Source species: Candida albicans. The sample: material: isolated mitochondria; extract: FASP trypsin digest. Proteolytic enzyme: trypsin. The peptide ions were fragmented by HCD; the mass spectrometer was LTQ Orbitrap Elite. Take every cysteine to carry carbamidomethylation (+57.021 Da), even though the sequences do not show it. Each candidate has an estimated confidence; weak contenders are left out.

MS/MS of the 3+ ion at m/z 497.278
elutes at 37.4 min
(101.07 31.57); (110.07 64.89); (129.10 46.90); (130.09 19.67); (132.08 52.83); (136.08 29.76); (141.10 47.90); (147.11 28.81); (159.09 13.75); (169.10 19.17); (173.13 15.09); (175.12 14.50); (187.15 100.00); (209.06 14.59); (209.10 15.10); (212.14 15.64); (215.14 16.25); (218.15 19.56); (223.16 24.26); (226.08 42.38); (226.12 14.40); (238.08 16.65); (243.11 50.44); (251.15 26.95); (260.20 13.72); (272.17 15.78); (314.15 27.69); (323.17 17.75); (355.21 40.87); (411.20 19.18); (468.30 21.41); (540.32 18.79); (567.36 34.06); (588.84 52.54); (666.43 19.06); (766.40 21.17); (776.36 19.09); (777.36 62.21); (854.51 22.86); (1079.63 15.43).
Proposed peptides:
  NQAPPQSTVVLHAK - confident
Chemical formula: C65H108N20O20 | Bonds covered: 10 of 13 | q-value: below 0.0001 | Protein: Thioesterase domain-containing protein (CAALFM_C205170WA, Q59ZH1) | Order taken from the database: N1-Q2, P5-Q6, S7-T8
Matched peaks:
| m/z | ion |
|---|---|
| 110.07 | imm. H |
| 588.84 | y11^2 |
| 243.11 | b2 |
| 141.10 | internal-AP-CO |
| 129.10 | y1-H2O |
| 226.08 | b2-NH3 |
| 355.21 | y3 |
| 567.36 | y5 |
| 101.07 | imm. Q |
| 147.11 | y1 |
| 314.15 | b3 |
| 251.15 | internal-LH |
| 223.16 | internal-LH-CO |
| 854.51 | y8 |
| 468.30 | y4 |
| 130.09 | y1-NH3 |
| 218.15 | y2 |
| 411.20 | b4 |
| 169.10 | internal-AP |
| 666.43 | y6 |
| 540.32 | y10^2 |
| 323.17 | internal-PPQ |
| 1079.63 | y10 |
| 209.10 | internal-HA |
| 226.12 | internal-PQ |